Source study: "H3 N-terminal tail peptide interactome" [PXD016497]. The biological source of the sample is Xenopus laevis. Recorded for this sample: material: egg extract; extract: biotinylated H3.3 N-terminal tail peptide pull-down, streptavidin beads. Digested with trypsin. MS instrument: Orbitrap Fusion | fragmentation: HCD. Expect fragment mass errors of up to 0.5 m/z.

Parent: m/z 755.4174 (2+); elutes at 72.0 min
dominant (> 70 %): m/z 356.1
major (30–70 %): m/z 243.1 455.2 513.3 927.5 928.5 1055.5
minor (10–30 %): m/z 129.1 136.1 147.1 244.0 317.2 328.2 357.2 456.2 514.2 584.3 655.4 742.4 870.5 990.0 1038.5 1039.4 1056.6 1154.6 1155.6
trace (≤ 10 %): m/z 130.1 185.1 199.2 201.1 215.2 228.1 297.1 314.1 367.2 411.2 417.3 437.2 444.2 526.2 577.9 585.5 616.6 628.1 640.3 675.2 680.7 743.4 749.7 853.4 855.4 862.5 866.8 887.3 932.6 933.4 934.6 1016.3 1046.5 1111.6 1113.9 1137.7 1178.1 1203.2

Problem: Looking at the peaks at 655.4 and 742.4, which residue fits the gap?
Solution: The interval measures 87.0 and matches serine (S), residue mass 87.0.

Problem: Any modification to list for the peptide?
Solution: Yes. To report: acetylation on the N-terminus.

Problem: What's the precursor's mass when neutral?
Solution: 1508.820 Da, found by subtracting 1.00728 from the m/z and multiplying the difference by 2.

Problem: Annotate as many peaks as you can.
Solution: y1-H2O at 129.1; y1 at 147.1; a2 at 215.2; b2 at 243.1; y3 at 317.2; a3 or y7^2 at 328.2; b3 at 356.1; b3 isotope at 357.2; b4-H2O at 437.2; b4 at 455.2; b4 isotope at 456.2; y5 at 513.3; y5 isotope at 514.2; y12^2 at 577.9; y6 at 584.3; y6 isotope at 585.5; b6 at 640.3; y7 at 655.4; y8 at 742.4; y8 isotope at 743.4; y9-NH3 at 853.4; b8 at 855.4; y9 at 870.5; y10 at 927.5; y10 isotope at 928.5; y11-NH3 at 1038.5; y11-NH3 isotope at 1039.4; y11 at 1055.5; y11 isotope at 1056.6; y12-NH3 at 1137.7; y12 at 1154.6; y12 isotope at 1155.6

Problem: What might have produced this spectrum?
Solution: [Acetyl]-AELVQGQSAAPVGIK - confident, 99%

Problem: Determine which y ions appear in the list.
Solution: y1, y3, y5, y6, y7, y8, y9, y10, y11 and y12.

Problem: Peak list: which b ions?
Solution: b2, b3, b4, b6 and b8.

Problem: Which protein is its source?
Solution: Far upstream element binding protein 3 S homeolog (fubp3.S, Q6PAA0), residues 2 to 16 (shared; other genes: 1).

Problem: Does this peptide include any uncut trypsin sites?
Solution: Count: 0.